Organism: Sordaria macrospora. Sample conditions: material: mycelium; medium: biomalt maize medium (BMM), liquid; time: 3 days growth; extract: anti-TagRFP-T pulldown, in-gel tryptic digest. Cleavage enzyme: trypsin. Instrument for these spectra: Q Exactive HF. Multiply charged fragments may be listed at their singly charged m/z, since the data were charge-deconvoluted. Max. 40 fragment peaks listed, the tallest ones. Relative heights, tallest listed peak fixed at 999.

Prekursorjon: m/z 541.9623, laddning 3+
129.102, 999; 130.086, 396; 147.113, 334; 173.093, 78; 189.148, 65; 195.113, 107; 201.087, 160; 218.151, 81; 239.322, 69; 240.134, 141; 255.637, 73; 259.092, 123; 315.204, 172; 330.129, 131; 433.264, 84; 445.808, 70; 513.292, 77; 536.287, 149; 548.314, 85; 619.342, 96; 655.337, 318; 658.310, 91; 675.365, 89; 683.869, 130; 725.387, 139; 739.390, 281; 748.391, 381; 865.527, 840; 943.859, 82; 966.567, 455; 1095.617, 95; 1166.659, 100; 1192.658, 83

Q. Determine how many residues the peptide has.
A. Its length is 15 residues.

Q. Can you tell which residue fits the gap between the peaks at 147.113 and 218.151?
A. The distance between the peaks is 71.038, which fits the residue mass of alanine (A), 71.037.

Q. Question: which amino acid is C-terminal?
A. That is lysine (K).

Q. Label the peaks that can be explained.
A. 129.10 is y(1)-H2O, 130.09 is y(1)-NH3, 147.11 is y(1), 173.09 is internal EA-CO, 201.09 is internal EA, 218.15 is y(2), 240.13 is b(2)-H2O, 259.09 is internal EE, 315.20 is y(3), 330.13 is internal EEA, 433.26 is y(8)++, 536.29 is precursor-NH3+++, 548.31 is y(10)++, 619.34 is y(12)++, 655.34 is b(12)++, 658.31 is b(6), 675.37 is y(13)-NH3++, 683.87 is y(13)++, 739.39 is b(14)++, 748.39 is y(14)++, 865.53 is y(8), 966.57 is y(9), 1095.62 is y(10), 1166.66 is y(11)

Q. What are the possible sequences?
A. KEEAAETPVRPTPAK (very high, 99%)

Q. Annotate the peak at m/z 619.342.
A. m/z 619.342, ion y(12)++, the last 12 residues (AAETPVRPTPAK), charge 2+.

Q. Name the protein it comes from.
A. PH domain-containing protein (SMACR_00211, A0A8S9A1B3), residues 323 to 337.

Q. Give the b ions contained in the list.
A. b6, b12 and b14.

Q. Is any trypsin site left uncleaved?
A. Yes; the enzyme missed 1, after K1.